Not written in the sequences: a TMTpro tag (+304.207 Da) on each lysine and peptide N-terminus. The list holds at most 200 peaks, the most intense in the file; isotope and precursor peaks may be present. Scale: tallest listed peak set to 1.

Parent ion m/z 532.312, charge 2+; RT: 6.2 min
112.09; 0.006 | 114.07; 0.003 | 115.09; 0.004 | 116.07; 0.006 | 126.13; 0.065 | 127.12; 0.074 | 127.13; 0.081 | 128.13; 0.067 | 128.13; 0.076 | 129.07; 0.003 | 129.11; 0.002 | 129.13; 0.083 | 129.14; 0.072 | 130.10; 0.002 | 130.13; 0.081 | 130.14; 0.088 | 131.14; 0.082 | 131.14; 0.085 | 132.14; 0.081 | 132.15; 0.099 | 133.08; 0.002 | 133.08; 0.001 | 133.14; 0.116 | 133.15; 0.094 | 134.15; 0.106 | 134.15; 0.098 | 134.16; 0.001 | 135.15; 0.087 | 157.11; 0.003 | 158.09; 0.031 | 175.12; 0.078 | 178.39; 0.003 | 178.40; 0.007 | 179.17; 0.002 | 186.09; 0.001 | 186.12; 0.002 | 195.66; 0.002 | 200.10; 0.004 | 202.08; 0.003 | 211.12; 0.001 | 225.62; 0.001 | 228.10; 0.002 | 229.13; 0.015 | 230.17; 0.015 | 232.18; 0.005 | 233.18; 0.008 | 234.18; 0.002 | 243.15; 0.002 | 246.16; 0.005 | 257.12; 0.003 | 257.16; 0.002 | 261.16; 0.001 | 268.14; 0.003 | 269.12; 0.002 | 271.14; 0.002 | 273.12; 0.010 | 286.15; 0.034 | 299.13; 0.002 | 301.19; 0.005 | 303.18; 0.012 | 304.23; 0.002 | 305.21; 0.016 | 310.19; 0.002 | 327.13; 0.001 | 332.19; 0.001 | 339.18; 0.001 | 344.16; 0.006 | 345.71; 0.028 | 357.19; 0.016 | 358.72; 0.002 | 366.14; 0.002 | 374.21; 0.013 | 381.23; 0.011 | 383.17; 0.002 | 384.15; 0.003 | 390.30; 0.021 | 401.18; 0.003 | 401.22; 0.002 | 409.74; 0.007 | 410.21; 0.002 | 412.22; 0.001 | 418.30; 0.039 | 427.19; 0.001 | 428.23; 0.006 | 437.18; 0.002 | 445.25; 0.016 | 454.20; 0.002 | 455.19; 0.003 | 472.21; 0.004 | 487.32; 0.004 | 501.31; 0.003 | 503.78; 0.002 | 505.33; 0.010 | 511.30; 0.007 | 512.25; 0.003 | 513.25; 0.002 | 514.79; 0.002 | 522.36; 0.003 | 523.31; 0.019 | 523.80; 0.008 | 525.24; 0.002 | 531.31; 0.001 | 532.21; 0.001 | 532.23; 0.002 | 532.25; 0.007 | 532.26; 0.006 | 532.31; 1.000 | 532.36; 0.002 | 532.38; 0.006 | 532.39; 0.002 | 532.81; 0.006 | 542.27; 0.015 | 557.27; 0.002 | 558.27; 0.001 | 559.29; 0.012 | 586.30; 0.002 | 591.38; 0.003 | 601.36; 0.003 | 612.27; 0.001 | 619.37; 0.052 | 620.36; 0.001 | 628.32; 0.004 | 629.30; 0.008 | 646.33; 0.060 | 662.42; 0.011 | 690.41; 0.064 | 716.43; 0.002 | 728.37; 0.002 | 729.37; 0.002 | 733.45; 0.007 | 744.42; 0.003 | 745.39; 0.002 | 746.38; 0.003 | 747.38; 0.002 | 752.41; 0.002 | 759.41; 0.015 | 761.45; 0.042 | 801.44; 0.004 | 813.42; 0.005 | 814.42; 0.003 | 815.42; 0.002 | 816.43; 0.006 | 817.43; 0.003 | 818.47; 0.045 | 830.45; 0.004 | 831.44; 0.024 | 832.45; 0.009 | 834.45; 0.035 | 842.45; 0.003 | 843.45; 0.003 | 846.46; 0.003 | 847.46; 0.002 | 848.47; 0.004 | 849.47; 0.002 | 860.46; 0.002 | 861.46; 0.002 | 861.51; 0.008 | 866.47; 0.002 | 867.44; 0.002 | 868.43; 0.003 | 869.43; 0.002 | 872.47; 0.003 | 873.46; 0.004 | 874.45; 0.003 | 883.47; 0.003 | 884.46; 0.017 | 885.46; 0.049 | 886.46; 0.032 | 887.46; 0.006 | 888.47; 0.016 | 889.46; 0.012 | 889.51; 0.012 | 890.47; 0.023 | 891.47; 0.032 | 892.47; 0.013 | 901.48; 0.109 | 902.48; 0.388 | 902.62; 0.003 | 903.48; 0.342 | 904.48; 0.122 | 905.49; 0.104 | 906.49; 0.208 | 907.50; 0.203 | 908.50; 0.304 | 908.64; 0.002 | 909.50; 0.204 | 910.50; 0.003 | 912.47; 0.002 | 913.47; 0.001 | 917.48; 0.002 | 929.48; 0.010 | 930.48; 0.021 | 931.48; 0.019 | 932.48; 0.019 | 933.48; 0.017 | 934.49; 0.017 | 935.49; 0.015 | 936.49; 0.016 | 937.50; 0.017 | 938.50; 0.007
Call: ISNAAGAR (confident, 99%)
Modified residues: only the fixed ones
Intensity explained: 54%
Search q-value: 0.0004
Protein match: Actin-binding protein (ABP1, P15891)
Location: 135-142
Protein's organism: Saccharomyces cerevisiae
Residues the ladder does not order: none
Peak annotations: imm. R-NH3 = 112.09, tag reporter = 126.13, tag reporter = 127.12, tag reporter = 127.13, tag reporter = 128.13, tag reporter = 128.13, imm. R = 129.11, tag reporter = 129.13, tag reporter = 129.14, tag reporter = 130.13, tag reporter = 130.14, tag reporter = 131.14, tag reporter = 131.14, tag reporter = 132.14, tag reporter = 132.15, tag reporter = 133.14, tag reporter = 133.15, tag reporter = 134.15, tag reporter = 134.15, tag reporter = 134.16, tag reporter = 135.15, y1-H2O = 157.11, y1-NH3 = 158.09, y1 = 175.12, int. AAG = 200.10, y2-NH3 = 229.13, y2 = 246.16, int. NAA = 257.12, int. AAGA = 271.14, int. SNA = 273.12, y3-NH3 = 286.15, y3 = 303.18, whole tag = 305.21, int. SNAA = 344.16, y4-NH3 = 357.19, y4 = 374.21, a1 = 390.30, b1 = 418.30, y5-NH3 = 428.23, y5 = 445.25, b2-H2O = 487.32, b2 = 505.33, parent-H2O^2 = 523.31, parent-NH3^2 = 523.80, parent^2 = 532.31, y6-NH3 = 542.27, y6 = 559.29, a3 = 591.38, b3-H2O = 601.36, b3 = 619.37, y7-H2O = 628.32, y7-NH3 = 629.30, y7 = 646.33, a4 = 662.42, b4 = 690.41, a5 = 733.45, b5-NH3 = 744.42, b5 = 761.45, b6-NH3 = 801.44, b6 = 818.47, a7 = 861.51, b7-NH3 = 872.47, b7 = 889.51

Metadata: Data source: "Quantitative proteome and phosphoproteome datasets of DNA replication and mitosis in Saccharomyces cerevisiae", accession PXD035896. The origin of the sample is Saccharomyces cerevisiae. Conditions of this sample: strain: W303; material: cells; genotype: wild type; medium: YEPD (yeast extract, peptone, glucose); method: TMT isobaric labelling. The proteins underwent trypsin digestion. The data were collected using HCD fragmentation.